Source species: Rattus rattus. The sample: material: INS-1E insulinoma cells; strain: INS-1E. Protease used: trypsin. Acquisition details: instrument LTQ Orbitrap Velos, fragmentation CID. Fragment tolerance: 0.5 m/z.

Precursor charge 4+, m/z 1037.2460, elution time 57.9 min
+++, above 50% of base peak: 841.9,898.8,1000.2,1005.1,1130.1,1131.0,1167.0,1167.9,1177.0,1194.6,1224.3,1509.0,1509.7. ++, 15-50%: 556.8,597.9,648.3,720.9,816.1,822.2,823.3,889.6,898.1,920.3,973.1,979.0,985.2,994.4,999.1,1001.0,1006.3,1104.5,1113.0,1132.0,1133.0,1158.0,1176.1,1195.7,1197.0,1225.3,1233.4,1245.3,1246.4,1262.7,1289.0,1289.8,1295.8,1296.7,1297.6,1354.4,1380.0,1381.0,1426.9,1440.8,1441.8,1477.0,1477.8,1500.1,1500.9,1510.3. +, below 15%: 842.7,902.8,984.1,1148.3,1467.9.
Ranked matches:
  (+304.21)-GQYYGGSLPNVNQIGSSSM(+15.99)DLSFQTPFQSSGLDTSR: 90%
Modified residues: an iTRAQ 8-plex tag on the N-terminus and oxidation on M19
Calculated mass: 4144.9591 Da
Protein: CREB-regulated transcription coactivator 1 (Crtc1, Q157S1)
Location: 58-93
Observed mass: 4144.955 Da
Order taken from the database: G1-L8, P9-V11, N12-I14, G15-L21, F23-Q24, P26-R36
Annotated peaks: y11++ 597.9, y6+ or y12++ 648.3, b19++ or b8+ 1131.0, y22++ 1176.1, y11+ 1194.6, y11+ 13C 1195.7, b21++ 1245.3, b22++ 1289.0, y12+ 1295.8, b11+ 1440.8, b25-H2O++ 1467.9, b25++ 1477.0, y28-H2O++ 1500.1, y28++ 1509.0